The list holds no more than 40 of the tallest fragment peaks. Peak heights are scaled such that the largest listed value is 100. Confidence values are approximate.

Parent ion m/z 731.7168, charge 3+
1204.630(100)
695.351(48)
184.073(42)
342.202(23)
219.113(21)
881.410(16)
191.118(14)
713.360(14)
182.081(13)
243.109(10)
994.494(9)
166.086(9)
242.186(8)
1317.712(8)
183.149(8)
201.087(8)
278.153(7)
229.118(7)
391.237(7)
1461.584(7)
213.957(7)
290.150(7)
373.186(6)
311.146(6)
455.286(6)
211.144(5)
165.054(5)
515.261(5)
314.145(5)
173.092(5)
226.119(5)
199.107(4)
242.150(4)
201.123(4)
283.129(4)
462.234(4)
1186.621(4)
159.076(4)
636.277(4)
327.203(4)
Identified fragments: 243.109: y(2) +SH, 881.410: y(8), 994.494: y(9) +I, 1204.630: y(11) +PI, 1317.712: y(12) +I, 219.113: b(2) +FA, 290.150: b(3) +A, 462.234: b(5) +TA, 1186.621: y(11)-H2O, 373.186: b(4)-H2O, 191.118: a(2), 159.076: int. SA, 173.092: int. AT, 183.149: int. IP-CO, 201.087: int. AE, 201.123: int. IS, 211.144: int. IP, 242.150: int. QI, 314.145: int. ANQ
Rank 1: FAATATANQIPIISAEHLTSH 90%
Calculated mass: 2192.1226 Da
Mass error: +2.7 ppm
Intensity explained: 51%
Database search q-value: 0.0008
Protein: Muscleblind-like protein 1 (MBNL1, Q9NR56)
Protein positions: 362-382
Organism: Homo sapiens
Precursor neutral mass: 2192.129 Da
Order taken from the database: F1-A2, T4-A5, T6-Q9, P11-I12, S14-T19, S20-H21

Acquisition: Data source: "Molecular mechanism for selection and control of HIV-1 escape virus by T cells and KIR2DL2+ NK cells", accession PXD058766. The study covers Homo sapiens and Human immunodeficiency virus 1. HLA class I-peptide complexes immunoprecipitated with W6/32 from infected cells, acid-eluted, RP-HPLC pre-fractionated into odd/even pools; nanoLC C18 60 min gradient, Q Exactive HF-X DDA, HCD. The sample: strain: CD4.221-C*12:02; material: B lymphoblastoid cells; treatment: HIV-1 NL4-3 PolV472A infection; genotype: virus Pol V472A mutant; time: 3 days post infection; extract: HLA class I peptides (W6/32 immunoprecipitation); fraction: odd fraction pool. Take into account that no protease digestion was applied to these peptides.